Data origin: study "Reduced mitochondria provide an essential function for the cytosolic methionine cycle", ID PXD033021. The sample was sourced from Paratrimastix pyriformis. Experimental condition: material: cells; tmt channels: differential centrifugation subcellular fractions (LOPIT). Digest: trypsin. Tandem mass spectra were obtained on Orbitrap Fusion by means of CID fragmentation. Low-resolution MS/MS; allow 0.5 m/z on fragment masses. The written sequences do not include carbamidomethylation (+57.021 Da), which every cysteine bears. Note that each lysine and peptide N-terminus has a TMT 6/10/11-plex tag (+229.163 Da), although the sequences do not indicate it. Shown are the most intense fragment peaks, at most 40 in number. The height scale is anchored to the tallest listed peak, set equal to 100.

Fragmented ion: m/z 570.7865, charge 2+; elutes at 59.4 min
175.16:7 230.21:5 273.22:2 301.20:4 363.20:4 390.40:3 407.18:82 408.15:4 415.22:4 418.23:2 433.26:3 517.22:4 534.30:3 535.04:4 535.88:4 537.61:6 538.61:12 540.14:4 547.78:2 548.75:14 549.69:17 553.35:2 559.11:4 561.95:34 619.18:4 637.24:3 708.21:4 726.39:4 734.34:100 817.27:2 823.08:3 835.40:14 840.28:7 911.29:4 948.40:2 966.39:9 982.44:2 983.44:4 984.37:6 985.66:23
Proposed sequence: ANFGDTMR [confident, 99%]
Chemical formula: C45[13C]4H78N13[15N]O15S | Monoisotopic mass: 1139.5596 Da | Mass error: -1.0 ppm | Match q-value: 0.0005 | From protein: Translation initiation factor eIF2B subunit epsilon (PAPYR_7385, A0ABQ8UH58) | Residues: 145-152 | Species: Paratrimastix pyriformis | Precursor neutral mass: 1139.558 Da
Peaks accounted for:
175.16 → y1
273.22 → a1
301.20 → b1
407.18 → y3
408.15 → y3+i
415.22 → b2
534.30 → a3
561.95 → prec-18(2+)
619.18 → b4
708.21 → y6-18
726.39 → y6
734.34 → b5
835.40 → b6
840.28 → y7
948.40 → b7-18
966.39 → b7